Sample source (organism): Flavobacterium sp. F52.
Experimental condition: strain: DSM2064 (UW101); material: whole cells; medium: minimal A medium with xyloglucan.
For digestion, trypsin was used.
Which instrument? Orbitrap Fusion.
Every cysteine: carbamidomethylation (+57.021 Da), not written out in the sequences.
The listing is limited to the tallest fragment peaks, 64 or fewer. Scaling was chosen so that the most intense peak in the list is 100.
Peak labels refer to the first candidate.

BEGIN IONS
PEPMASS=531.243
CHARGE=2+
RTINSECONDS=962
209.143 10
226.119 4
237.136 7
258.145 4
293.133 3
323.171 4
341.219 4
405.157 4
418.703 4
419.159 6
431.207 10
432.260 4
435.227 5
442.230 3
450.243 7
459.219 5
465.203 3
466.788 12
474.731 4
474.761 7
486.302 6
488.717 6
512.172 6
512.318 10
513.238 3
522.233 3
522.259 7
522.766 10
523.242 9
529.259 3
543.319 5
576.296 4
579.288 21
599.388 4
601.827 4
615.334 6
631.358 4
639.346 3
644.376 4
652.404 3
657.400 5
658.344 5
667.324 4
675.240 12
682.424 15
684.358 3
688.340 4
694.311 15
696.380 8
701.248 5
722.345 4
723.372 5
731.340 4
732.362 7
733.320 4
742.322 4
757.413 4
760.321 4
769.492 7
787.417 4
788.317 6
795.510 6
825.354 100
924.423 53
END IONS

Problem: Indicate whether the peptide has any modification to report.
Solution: No, nothing to report.

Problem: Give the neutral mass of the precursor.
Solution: 1060.471 Da, the result of (m/z minus 1.00728) times 2.

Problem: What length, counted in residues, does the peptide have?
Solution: 8 residues long.

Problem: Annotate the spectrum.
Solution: 450.243 [y3 +FQR], 579.288 [y4 +E], 694.311 [y5 +D], 825.354 [y6 +M], 924.423 [y7 +V], 237.136 [b2 +HV], 209.143 [a2], 522.233 [parent-H2O^2]

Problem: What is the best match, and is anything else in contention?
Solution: HVMDEFQR
Reliability: 99%

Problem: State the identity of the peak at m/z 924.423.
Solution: m/z 924.423 corresponds to y7, i.e. the last 7 residues (VMDEFQR), charge 1+.

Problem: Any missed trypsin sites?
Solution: No.